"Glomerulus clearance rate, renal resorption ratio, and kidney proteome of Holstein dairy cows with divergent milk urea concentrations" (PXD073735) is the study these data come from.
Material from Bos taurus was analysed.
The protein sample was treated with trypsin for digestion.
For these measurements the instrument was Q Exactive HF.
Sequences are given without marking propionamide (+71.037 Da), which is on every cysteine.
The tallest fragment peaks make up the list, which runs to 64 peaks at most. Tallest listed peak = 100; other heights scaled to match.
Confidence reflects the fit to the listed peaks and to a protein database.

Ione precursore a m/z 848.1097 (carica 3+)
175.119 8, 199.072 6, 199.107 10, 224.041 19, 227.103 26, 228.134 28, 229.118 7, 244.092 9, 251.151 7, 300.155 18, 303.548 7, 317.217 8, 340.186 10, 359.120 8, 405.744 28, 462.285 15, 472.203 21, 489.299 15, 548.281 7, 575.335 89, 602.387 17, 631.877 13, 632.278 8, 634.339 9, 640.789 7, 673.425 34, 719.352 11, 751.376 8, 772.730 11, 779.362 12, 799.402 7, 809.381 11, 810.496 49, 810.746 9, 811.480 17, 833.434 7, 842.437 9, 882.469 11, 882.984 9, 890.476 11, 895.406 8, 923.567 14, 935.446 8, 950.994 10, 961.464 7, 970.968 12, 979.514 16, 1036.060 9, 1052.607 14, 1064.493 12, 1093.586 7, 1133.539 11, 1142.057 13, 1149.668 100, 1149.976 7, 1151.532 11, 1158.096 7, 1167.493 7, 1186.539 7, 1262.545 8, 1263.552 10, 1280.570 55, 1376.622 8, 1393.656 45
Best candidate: INEDIGHGDLSELPELHALTAGLK - 0.99
Modifications: none
Elemental formula: C111H180N30O38
Precursor mass error: -0.1 ppm
Matched intensity: 76%
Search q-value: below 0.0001
Source protein: Peroxisomal acyl-coenzyme A oxidase 1 (ACOX1, Q3SZP5)
Species: Bos taurus
Order not shown by the fragments: I1-N2, G8-L10, T20-A21, L23-K24
What each peak is: 317.217 = y(3) | 489.299 = y(5) | 602.387 = y(6) | 673.425 = y(7) | 405.744 = y(8)++ | 923.567 = y(9) | 462.285 = y(9)++ | 1052.607 = y(10) | 1149.668 = y(11) | 575.335 = y(11)++ | 631.877 = y(12)++ | 882.469 = y(17)++ | 950.994 = y(18)++ | 979.514 = y(19)++ | 1036.060 = y(20)++ | 1093.586 = y(21)++ | 1158.096 = y(22)++ | 228.134 = b(2) | 472.203 = b(4) | 779.362 = b(7) | 1064.493 = b(10) | 1151.532 = b(11) | 1280.570 = b(12) | 640.789 = b(12)++ | 1393.656 = b(13) | 935.446 = b(17)++ | 970.968 = b(18)++ | 1142.057 = b(22)++ | 1133.539 = b(11)-H2O | 1262.545 = b(12)-H2O | 1263.552 = b(12)-NH3 | 632.278 = b(12)-NH3++ | 1376.622 = b(13)-NH3 | 751.376 = a(7) | 842.437 = prec-NH3+++ | 199.107 = int PE-CO | 227.103 = int PE | 229.118 = int DI | 244.092 = int NE | 251.151 = int LH | 340.186 = int ELP | 359.120 = int NED | 548.281 = int PELHA